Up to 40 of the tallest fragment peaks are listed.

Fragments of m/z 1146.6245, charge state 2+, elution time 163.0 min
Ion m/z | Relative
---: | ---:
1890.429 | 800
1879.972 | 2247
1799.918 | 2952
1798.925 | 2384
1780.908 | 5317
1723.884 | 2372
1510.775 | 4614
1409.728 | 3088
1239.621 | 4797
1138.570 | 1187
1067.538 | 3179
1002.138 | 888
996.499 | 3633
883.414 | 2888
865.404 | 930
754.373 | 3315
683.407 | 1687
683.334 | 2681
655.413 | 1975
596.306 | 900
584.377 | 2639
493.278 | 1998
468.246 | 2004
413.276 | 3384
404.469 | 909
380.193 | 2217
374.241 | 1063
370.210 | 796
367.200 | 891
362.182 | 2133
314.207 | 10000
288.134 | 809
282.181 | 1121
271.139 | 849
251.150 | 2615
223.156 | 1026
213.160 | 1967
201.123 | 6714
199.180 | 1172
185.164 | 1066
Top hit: TVLVVGGGVTGLTAALEASQTGYK, 99%
Explained intensity: 74%; Bonds covered: 18 of 23; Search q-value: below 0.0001; Taxon: Chlorobaculum tepidum; Observed mass: 2291.234 Da; Residues whose order the peaks leave open: T1-V2, G11-L12, G22-K24
Matched peaks: 314.207 b3; 201.123 b2; 1780.908 y19; 1239.621 y12; 1510.775 y15; 996.499 y9; 413.276 b4; 754.373 y7; 1067.538 y10; 1409.728 y14; 883.414 y8; 683.334 y6; 1723.884 y18; 1879.972 y20; 468.246 y4; 655.413 a8; 213.160 int(VL); 683.407 b8; 1138.570 y11; 185.164 int(VL-CO); 865.404 y8-H2O; 596.306 y5; 367.200 y3; 271.139 int(VGGG)

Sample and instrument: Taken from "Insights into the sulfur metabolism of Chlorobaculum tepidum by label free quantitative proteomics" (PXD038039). Species of origin: Chlorobaculum tepidum TLS. Sample conditions: material: whole cell lysate; time: 20 hours post incubation. Digestion was done with trypsin. The peptide ions were fragmented by HCD.